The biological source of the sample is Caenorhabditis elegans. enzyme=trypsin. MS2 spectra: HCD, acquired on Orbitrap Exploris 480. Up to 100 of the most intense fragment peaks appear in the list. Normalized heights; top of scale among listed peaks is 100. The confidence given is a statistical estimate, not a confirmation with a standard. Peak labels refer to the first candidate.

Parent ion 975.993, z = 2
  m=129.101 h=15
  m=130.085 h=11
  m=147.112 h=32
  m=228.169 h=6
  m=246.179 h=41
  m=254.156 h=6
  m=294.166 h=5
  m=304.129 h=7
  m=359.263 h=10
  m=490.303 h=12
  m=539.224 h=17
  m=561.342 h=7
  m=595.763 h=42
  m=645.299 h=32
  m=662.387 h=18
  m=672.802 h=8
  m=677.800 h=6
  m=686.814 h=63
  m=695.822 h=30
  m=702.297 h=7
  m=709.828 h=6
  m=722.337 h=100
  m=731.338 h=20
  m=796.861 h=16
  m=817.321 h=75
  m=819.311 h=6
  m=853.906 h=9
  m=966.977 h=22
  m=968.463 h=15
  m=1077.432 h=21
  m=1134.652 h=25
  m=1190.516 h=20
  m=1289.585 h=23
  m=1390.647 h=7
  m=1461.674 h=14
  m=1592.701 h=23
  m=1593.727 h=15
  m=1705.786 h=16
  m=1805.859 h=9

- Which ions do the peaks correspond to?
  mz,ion
147.11,y1 +K
246.18,y2 +V
359.26,y3 +I
490.30,y4 +M
561.34,y5 +A
662.39,y6 +T
1134.65,y10
254.16,b2 +RP
702.30,b6
817.32,b7 +D
1077.43,b9 +PY
539.22,b9 2+
1190.52,b10 +L
595.76,b10 2+
1289.59,b11 +V
645.30,b11 2+
1390.65,b12 +T
695.82,b12 2+
1461.67,b13 +A
731.34,b13 2+
1592.70,b14 +M
796.86,b14 2+
1705.79,b15 +I
129.10,y1-H2O
130.09,y1-NH3
228.17,y2-H2O
686.81,b12-H2O 2+
722.34,b13-H2O 2+
966.98,parent-H2O 2+
304.13,internal TAM

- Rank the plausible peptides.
  RPSSNC[Carbamidomethyl]DPYLVTAMIVK
Est. probability: 99%

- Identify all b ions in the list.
  b2, b6, b7, b9, b10, b11, b12, b13, b14 and b15.